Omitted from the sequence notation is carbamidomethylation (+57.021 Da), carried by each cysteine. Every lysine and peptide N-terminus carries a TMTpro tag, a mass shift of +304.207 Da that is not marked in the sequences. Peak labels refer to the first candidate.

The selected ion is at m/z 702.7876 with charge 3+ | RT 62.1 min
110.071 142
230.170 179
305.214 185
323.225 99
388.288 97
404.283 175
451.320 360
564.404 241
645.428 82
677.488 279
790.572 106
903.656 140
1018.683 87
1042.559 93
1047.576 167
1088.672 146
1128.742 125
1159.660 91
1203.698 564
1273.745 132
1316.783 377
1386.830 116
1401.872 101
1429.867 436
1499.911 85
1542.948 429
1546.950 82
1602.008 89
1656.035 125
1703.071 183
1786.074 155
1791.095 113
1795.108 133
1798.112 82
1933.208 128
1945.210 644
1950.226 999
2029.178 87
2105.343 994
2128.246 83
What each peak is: immonium H at 110.071; intact tag at 305.214; b1 at 404.283; y1 at 451.320; y2 at 564.404; y3 at 677.488; y4 at 790.572; y5 at 903.656; y6 at 1018.683; b4 at 1088.672; b5 at 1203.698; b6 at 1316.783; a7 at 1401.872; b7 at 1429.867; b8 at 1542.948; b9 at 1656.035; y9 at 1703.071
Top candidate: VHKDDLILLK
Probability: 0.99
Molecular formula: C79[13C]21H171N17[15N]6O24
Precursor mass error: +0.7 ppm
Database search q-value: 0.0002
Order not shown by the fragments: H2-D4

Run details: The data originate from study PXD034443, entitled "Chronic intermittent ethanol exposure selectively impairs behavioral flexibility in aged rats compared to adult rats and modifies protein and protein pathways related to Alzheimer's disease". The sample originates from Rattus norvegicus. Experimental condition: material: hippocampus; time: young adult (8 weeks old at start); tmt mix: ethanol gavage and water gavage rats; fraction: 13. enzyme=trypsin. The spectra were recorded on Q Exactive HF.